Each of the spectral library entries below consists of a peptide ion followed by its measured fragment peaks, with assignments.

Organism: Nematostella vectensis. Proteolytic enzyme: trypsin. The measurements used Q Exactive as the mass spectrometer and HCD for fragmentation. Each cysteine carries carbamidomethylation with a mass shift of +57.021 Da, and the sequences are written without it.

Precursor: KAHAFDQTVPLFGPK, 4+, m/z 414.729
mz:120.081 rel:52 annotation:immonium F
mz:127.087 rel:7 annotation:int GP-CO
mz:129.102 rel:24 annotation:y1-H2O
mz:130.087 rel:7 annotation:y1-NH3
mz:132.102 rel:4
mz:133.061 rel:4
mz:136.076 rel:5
mz:147.076 rel:7
mz:147.113 rel:9 annotation:y1
mz:155.081 rel:8 annotation:int GP
mz:167.081 rel:5
mz:183.149 rel:26 annotation:int PL-CO
mz:187.144 rel:4
mz:191.118 rel:4 annotation:int AF-CO
mz:199.180 rel:6
mz:209.104 rel:11 annotation:int AH
mz:211.144 rel:16 annotation:int PL
mz:212.103 rel:11
mz:218.150 rel:7
mz:219.113 rel:4 annotation:int AF
mz:226.155 rel:11 annotation:y2-H2O
mz:233.165 rel:28 annotation:int LF-CO
mz:244.094 rel:6 annotation:int DQ
mz:244.166 rel:33 annotation:y2
mz:261.160 rel:4 annotation:int LF
mz:263.102 rel:4 annotation:int FD
mz:273.797 rel:21
mz:279.473 rel:16
mz:284.676 rel:6
mz:285.149 rel:6
mz:288.805 rel:11
mz:294.480 rel:6
mz:301.187 rel:42 annotation:y3
mz:325.187 rel:8
mz:327.159 rel:12 annotation:b6-NH3++
mz:329.700 rel:23 annotation:y6++
mz:335.668 rel:20 annotation:b6++
mz:337.198 rel:5 annotation:b3
mz:344.182 rel:14
mz:368.180 rel:4
mz:377.190 rel:5
mz:385.700 rel:5
mz:391.183 rel:13 annotation:b7-NH3++
mz:394.706 rel:4
mz:399.698 rel:16 annotation:b7++
mz:410.709 rel:5
mz:418.707 rel:7
mz:419.204 rel:4
mz:427.217 rel:5
mz:427.712 rel:14
mz:432.704 rel:13
mz:436.224 rel:5
mz:441.217 rel:27 annotation:b8-H2O++
mz:448.256 rel:44 annotation:y4
mz:450.222 rel:12 annotation:b8++
mz:471.199 rel:4 annotation:int HAFD
mz:555.303 rel:6 annotation:b5
mz:561.340 rel:17 annotation:y5
mz:568.346 rel:27
mz:584.349 rel:4
mz:658.392 rel:100 annotation:y6
mz:670.330 rel:10 annotation:b6
mz:798.391 rel:9 annotation:b7
mz:881.425 rel:4 annotation:b8-H2O
Match confidence: secure